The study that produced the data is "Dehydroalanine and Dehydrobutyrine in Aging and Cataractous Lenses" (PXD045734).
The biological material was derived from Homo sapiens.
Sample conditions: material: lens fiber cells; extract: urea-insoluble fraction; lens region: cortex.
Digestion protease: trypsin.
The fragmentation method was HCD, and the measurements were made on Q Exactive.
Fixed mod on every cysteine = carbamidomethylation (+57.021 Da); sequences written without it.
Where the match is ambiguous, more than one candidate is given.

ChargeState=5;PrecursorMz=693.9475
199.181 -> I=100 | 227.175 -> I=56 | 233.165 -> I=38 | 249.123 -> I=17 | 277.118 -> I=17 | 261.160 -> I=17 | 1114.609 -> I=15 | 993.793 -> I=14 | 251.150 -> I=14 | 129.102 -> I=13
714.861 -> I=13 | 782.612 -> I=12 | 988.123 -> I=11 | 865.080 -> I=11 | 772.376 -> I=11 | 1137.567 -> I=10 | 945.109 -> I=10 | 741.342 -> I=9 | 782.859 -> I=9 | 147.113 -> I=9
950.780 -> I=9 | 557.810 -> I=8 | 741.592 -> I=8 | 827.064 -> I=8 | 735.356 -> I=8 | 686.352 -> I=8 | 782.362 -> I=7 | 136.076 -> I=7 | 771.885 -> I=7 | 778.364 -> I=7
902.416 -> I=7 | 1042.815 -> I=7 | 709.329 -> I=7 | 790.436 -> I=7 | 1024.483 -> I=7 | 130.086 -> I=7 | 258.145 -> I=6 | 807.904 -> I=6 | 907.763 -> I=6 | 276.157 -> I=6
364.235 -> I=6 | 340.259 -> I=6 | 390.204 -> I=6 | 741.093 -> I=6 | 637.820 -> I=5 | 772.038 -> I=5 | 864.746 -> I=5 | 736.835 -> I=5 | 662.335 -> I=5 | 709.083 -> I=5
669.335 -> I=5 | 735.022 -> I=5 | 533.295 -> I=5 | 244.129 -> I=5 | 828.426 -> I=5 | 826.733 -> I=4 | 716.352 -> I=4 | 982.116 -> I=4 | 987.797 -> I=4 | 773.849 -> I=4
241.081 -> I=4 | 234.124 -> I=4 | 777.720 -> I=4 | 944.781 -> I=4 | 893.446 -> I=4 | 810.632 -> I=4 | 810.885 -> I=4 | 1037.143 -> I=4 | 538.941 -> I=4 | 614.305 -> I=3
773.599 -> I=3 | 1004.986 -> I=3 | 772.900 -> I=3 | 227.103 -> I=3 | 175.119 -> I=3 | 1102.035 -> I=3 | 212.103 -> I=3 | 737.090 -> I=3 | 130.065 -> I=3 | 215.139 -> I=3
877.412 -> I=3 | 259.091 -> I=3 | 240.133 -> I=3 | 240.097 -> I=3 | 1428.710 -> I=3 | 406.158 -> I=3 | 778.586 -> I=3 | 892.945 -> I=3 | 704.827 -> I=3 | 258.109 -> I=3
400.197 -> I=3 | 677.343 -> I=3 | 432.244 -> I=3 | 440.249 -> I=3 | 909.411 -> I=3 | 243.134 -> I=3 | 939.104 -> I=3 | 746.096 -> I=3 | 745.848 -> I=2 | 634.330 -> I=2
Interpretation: IIIFEQENFQGHSHELNGPCPNLKETGVEK via the M+1 peak [high]
Mods: only the fixed ones
Monoisotopic mass: 3463.6831 Da
Bonds covered: 22 of 29
Protein match: Beta-crystallin B2 (CRYBB2, P43320)
Protein's organism: Homo sapiens
Stretches of unproven order: F4-Q6, G11-H12, P21-L23, G27-V28
Assigned peaks: 147.113 [y1], 276.157 [y2], 432.244 [y4], 533.295 [y5], 662.335 [y6], 790.436 [y7], 1114.609 [y10], 557.810 [y10^2], 637.820 [y11^2], 686.352 [y12^2], 1428.710 [y13], 714.861 [y13^2], 771.885 [y14^2], 828.426 [y15^2], 892.945 [y16^2], 1004.986 [y18^2], 1102.035 [y20^2], 735.022 [y20^3], 777.720 [y21^3], 826.733 [y22^3], 864.746 [y23^3], 907.763 [y24^3], 227.175 [b2], 340.259 [b3], 772.376 [b13^2], 129.102 [y1-18], 130.086 [y1-17], 258.145 [y2-18], 677.343 [y12-18^2], 199.181 [a2], 212.103 [int. PN], 215.139 [int. EL-28], 233.165 [int. IF-28], 240.097 [int. EQ-18], 243.134 [int. EL], 249.123 [int. FE-28], 258.109 [int. EQ], 261.160 [int. IF], 277.118 [int. FE], 390.204 [int. IFE], 735.356 [y20^3 isotope], 827.064 [y22^3 isotope], 865.080 [y23^3 isotope], 893.446 [y16^2 isotope]